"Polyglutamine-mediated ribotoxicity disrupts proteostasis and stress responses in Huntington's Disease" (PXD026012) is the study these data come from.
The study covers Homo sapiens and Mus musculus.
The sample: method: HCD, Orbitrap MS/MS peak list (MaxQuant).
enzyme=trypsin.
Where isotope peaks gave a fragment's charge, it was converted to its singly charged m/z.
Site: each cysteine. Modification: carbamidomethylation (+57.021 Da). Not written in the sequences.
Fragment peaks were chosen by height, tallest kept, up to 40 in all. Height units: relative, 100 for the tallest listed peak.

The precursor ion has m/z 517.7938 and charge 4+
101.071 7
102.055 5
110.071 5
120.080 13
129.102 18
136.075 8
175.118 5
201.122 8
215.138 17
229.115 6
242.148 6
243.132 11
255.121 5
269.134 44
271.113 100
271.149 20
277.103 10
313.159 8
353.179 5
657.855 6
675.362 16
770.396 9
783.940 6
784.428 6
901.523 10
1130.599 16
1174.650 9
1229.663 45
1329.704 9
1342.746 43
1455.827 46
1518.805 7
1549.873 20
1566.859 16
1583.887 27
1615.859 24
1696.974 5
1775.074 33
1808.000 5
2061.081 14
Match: IEELQLIVNDKSQNLRR
Estimated probability: 0.99
Elemental formula: C88H154N28O29
Calculated mass: 2067.1437 Da
Mass error: +1.2 ppm
Share of listed intensity explained: 39%
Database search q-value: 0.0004
Annotation:
y1 175.12
y7 901.52
y9 1130.60
y10 1229.66
y11 1342.75
y12 1455.83
y13 1583.89
y14 1696.97
b2 243.13
y13-NH3 1566.86
y13-NH3++ 783.94
y15-H2O 1808.00
a2 215.14
immonium Q 101.07
immonium E 102.06